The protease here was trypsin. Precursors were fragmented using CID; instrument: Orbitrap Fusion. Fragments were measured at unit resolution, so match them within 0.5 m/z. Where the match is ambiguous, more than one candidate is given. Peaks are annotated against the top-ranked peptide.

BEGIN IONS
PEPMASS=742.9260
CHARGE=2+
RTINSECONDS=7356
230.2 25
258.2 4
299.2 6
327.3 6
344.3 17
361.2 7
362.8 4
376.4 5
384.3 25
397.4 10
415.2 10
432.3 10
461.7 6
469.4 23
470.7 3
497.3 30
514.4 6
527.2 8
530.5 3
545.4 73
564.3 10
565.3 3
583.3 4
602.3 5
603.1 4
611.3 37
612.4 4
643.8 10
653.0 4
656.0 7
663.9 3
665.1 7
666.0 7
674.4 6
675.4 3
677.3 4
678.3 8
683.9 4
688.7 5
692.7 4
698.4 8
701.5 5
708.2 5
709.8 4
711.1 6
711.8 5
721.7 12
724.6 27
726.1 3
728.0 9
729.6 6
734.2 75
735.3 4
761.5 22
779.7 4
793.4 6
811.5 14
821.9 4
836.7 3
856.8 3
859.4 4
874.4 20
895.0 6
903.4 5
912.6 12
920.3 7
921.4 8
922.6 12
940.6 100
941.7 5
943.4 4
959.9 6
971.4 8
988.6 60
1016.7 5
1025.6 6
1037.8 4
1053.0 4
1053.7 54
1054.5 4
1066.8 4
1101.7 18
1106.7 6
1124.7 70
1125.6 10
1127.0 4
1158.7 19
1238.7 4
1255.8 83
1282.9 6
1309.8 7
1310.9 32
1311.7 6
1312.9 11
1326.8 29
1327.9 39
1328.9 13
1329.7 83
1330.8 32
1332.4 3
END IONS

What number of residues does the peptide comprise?
11 residues in total.

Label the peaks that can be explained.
{"299.2": "a1", "327.3": "b1", "344.3": "y2-NH3", "361.2": "y2", "384.3": "b2", "415.2": "y3-NH3", "432.3": "y3", "469.4": "a3", "497.3": "b3", "545.4": "y4", "611.3": "b4", "612.4": "b4 13C", "674.4": "y5", "675.4": "y5 13C", "724.6": "b5", "734.2": "parent-H2O++", "761.5": "y6", "811.5": "b6", "874.4": "y7", "912.6": "a7", "922.6": "b7-H2O", "940.6": "b7", "941.7": "b7 13C", "988.6": "y8", "1053.7": "b8", "1101.7": "y9", "1106.7": "b9-H2O", "1124.7": "b9", "1125.6": "b9 13C", "1158.7": "y10", "1310.9": "b10", "1311.7": "b10 13C"}

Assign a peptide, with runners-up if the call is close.
[TMT6plex]-PGINLSEIAWR
ID confidence: secure

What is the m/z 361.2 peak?
Peak m/z 361.2 -> y2: the last 2 residues (WR), charge 1+.